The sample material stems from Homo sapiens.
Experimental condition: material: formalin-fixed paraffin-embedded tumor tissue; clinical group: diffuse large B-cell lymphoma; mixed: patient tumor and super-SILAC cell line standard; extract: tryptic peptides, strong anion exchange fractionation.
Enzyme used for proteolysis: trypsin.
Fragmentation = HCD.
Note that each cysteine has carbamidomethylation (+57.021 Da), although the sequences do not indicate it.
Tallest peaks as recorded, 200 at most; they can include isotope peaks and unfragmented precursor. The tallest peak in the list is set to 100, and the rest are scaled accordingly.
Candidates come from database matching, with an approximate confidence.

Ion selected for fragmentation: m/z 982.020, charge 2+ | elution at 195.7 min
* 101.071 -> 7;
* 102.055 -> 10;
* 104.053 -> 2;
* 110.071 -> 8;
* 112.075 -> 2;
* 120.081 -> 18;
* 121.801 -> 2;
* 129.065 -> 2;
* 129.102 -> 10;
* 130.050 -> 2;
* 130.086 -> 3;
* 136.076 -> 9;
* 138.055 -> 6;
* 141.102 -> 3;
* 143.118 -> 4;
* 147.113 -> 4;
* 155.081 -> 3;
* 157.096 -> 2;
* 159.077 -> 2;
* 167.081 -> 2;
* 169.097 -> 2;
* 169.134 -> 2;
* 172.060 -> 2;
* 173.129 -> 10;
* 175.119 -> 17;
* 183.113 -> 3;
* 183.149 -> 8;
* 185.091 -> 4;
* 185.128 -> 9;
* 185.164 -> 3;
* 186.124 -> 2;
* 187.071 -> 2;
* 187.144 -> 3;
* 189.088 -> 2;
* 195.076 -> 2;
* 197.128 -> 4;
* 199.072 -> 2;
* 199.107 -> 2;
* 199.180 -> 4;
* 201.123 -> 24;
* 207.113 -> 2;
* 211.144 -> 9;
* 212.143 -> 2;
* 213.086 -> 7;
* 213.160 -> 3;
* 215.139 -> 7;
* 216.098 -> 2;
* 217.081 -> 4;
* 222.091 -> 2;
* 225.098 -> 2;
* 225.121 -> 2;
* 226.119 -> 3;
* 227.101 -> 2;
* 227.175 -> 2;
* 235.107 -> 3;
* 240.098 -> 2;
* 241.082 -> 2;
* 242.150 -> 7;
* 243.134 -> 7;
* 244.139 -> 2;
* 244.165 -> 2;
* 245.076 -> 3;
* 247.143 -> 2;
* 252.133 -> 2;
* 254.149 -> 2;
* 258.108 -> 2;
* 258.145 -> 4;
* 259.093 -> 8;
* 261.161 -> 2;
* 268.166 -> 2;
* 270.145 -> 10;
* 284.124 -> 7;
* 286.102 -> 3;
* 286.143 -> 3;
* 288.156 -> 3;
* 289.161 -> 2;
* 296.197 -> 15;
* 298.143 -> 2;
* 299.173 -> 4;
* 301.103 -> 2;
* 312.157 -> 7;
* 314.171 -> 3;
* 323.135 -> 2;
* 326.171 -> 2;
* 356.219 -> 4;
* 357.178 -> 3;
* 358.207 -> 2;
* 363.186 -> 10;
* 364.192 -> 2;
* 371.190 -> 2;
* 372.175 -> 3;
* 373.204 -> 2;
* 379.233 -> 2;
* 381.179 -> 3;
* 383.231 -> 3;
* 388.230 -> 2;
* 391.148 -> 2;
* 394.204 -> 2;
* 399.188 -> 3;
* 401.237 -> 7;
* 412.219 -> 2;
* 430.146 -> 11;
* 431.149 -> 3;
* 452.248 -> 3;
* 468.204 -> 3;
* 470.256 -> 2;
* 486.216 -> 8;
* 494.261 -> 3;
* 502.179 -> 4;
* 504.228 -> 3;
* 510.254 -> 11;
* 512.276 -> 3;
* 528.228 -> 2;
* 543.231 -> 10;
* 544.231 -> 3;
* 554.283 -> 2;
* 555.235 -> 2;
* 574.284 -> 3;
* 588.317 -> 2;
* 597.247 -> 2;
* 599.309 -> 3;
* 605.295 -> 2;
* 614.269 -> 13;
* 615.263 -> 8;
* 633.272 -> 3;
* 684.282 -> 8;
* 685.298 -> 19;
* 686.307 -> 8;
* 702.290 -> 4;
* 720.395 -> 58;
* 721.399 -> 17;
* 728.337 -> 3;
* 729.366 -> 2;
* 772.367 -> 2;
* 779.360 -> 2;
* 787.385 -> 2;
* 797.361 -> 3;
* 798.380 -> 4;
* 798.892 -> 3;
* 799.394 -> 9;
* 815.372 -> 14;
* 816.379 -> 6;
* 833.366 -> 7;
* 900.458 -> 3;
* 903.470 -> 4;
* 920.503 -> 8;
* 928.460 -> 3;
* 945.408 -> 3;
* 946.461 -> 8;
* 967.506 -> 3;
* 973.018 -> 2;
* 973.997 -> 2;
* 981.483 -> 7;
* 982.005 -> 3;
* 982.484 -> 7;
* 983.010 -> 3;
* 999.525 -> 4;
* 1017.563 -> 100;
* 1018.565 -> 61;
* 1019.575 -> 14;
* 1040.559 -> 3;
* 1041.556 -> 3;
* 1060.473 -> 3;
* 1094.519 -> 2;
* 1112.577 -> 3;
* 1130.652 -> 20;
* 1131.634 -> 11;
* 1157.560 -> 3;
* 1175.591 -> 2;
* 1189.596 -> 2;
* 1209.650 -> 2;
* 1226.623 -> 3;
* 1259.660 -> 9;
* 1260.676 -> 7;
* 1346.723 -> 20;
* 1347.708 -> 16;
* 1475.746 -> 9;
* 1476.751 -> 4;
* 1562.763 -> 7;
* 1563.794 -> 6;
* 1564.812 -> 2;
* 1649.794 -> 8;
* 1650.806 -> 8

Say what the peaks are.
102.055 (imm(E)), 120.081 (imm(F)), 129.102 (y1-18), 130.086 (y1-17), 147.113 (y1), 157.096 (internal PS-28), 167.081 (internal PS-18), 173.129 (a2), 183.113 (b2-18), 183.149 (internal LP-28), 185.091 (internal PS), 189.088 (internal SE-28), 199.072 (internal SE-18), 201.123 (b2), 207.113 (internal FS-28), 211.144 (internal LP), 215.139 (internal EL-28), 217.081 (internal SE), 225.121 (internal EL-18), 235.107 (internal FS), 243.134 (internal EL), 244.139 (internal EL iso1), 258.145 (y2-18), 261.161 (internal LF), 270.145 (internal SLS-18), 288.156 (internal SLS), 296.197 (b3-18), 363.186 (y3), 364.192 (y3 iso1), 383.231 (b4-18), 391.148 (internal SSES), 401.237 (b4), 470.256 (b5-18), 510.254 (y4), 574.284 (internal PLFSE), 599.309 (b6-18), 720.395 (y6), 721.399 (y6 iso1), 729.366 (y13-18^2), 815.372 (b8-18), 816.379 (b8-18 iso1), 903.470 (y8-17), 920.503 (y8), 928.460 (b9-18), 946.461 (b9), 973.018 (prec-18^2), 1017.563 (y9), 1018.565 (y9 iso1), 1019.575 (y9 iso2), 1130.652 (y10), 1346.723 (y12), 1475.746 (y13), 1476.751 (y13 iso1), 1562.763 (y14), 1649.794 (y15), 1650.806 (y15 iso1)

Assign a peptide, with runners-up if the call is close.
LSLSSESELPSLPLFSEK
Assignment confidence: 99%

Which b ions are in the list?
b2, b4 and b9.

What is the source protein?
Microtubule organization protein AKNA (AKNA, Q7Z591), residues 1169 to 1186.